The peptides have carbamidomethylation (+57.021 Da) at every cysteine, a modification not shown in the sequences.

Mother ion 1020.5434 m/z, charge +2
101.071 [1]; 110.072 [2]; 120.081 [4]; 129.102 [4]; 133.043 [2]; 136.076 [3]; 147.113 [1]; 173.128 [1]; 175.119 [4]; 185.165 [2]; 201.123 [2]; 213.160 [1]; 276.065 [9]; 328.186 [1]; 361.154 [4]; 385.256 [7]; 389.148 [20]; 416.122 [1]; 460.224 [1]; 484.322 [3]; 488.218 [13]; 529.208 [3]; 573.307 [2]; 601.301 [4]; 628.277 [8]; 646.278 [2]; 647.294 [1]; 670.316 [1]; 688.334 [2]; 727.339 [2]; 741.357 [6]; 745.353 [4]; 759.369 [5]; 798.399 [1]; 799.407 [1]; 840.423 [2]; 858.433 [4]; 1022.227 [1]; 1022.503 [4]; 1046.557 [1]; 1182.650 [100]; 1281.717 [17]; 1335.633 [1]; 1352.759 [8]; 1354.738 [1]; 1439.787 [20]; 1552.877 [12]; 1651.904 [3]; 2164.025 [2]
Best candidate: CDIVLSAVPSGSLQEVPLR (99%)
Mods: only the fixed ones | Molecular formula: C88H150N24O29S | Calculated mass: 2039.0721 Da | Error: +0.1 ppm | Explained intensity: 82% | Cleavages seen: 10 of 18 | Protein match: UTP20 small subunit processome component (UTP20, A0A8V0YC22) | Protein's organism: Gallus gallus | Precursor neutral mass: 2039.072 Da | Stretches of unproven order: C1-D2, P9-E15, P17-L18
Matched peaks:
101.071  imm Q
133.043  a1
173.128  int. LS-28
175.119  y1
185.165  int. IV-28
201.123  int. LS
213.160  int. IV
276.065  b2
328.186  int. DIV
361.154  a3
385.256  y3
389.148  b3
460.224  a4
484.322  y4
488.218  b4
573.307  a5
601.301  b5
688.334  b6
741.357  b7-18
759.369  b7
840.423  b8-18
858.433  b8
1182.650  y11
1281.717  y12
1352.759  y13
1439.787  y14
1552.877  y15

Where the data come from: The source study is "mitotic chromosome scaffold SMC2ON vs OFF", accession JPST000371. Species of origin: Gallus gallus. Sample conditions: material: mitotic chromosome scaffold; silac mix: SMC2 on versus SMC2 off. The proteins underwent trypsin digestion. Instrument used: LTQ Orbitrap Velos.